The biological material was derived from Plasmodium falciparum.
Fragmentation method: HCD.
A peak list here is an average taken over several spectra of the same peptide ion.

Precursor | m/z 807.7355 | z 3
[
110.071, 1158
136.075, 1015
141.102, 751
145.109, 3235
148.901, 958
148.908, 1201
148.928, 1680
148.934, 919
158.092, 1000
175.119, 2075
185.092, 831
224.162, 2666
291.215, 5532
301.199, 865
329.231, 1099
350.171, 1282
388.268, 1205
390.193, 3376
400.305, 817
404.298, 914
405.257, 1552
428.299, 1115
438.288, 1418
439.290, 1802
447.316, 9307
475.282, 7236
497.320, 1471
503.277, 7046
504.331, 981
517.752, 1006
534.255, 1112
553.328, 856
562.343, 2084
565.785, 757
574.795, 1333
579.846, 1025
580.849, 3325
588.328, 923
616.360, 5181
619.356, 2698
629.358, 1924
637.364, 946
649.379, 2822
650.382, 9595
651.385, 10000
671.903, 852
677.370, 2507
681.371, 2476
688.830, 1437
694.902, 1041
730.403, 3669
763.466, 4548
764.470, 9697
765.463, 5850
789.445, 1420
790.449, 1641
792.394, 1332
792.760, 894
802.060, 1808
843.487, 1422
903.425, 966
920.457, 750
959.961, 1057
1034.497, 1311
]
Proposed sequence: [+144.1021]-MNIINLSDNDINQDDDK[+144.1021]R
Match confidence: very high, 99%
Mods: an iTRAQ 4-plex tag on the N-terminus and an iTRAQ 4-plex tag on K17
Formula: C93[13C]6H165N29[15N]2O37S
Theoretical neutral mass: 2420.1845 Da
Backbone bonds with an ion: 13 of 17
Residues the ladder does not order: M1-N2, S7-D8, N9-I11
Peak labels:
145.109  whole tag
158.092  y1-NH3
175.119  y1
224.162  y2²⁺
390.193  b2
447.316  y2
475.282  a3
503.277  b3
517.752  y7²⁺
562.343  y3
565.785  y8-NH3²⁺
616.360  b4
677.370  y4
688.830  y10²⁺
730.403  b5
792.394  y5
802.060  p-NH3³⁺
843.487  b6
903.425  y14²⁺
920.457  y6
959.961  y15²⁺
1034.497  y7